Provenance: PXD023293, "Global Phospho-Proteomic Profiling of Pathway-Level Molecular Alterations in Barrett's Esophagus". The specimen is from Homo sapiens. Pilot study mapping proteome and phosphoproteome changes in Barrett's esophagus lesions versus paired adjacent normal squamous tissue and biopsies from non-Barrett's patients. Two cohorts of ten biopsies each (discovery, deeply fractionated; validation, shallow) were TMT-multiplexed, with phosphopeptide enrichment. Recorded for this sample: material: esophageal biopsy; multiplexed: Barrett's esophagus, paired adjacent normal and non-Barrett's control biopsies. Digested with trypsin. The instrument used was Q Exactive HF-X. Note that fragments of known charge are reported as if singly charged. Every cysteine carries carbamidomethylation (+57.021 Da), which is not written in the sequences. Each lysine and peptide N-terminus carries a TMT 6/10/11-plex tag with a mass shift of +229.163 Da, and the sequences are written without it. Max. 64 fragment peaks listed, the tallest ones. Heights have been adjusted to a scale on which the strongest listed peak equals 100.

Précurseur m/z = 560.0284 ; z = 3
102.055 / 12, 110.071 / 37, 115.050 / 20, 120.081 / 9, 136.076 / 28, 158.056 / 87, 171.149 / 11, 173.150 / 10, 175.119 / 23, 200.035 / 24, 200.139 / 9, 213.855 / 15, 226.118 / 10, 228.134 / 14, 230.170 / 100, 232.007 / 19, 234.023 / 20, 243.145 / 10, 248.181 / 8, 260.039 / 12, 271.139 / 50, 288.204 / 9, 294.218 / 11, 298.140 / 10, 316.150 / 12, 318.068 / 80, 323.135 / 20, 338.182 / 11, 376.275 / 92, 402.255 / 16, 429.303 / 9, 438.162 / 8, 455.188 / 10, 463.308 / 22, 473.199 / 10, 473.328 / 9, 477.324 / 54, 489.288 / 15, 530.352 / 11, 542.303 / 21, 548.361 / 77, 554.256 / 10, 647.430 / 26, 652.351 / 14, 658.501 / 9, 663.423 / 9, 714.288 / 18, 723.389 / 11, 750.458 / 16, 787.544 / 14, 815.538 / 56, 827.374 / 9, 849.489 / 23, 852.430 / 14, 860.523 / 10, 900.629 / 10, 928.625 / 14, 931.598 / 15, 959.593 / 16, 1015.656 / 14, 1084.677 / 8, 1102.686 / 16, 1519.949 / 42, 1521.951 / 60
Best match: KVEISSLSK [near certain]
Modifications: only the fixed ones
Molecular formula: C67[13C]12H139N14[15N]3O21
Monoisotopic mass: 1677.0645 Da
Precursor error: -0.7 ppm
Intensity explained: 28%
Source protein: Golgin subfamily A member 4 (GOLGA4, Q13439)
Species: Homo sapiens
Order taken from the database: V2-E3
Peak annotations:
102.055 → imm E
230.170 → cleaved tag
294.218 → b1 2+
376.275 → y1
463.308 → y2
658.501 → a2
663.423 → y4
750.458 → y5
787.544 → a3
815.538 → b3
900.629 → a4
928.625 → b4
1015.656 → b5
1084.677 → b6-H2O
1102.686 → b6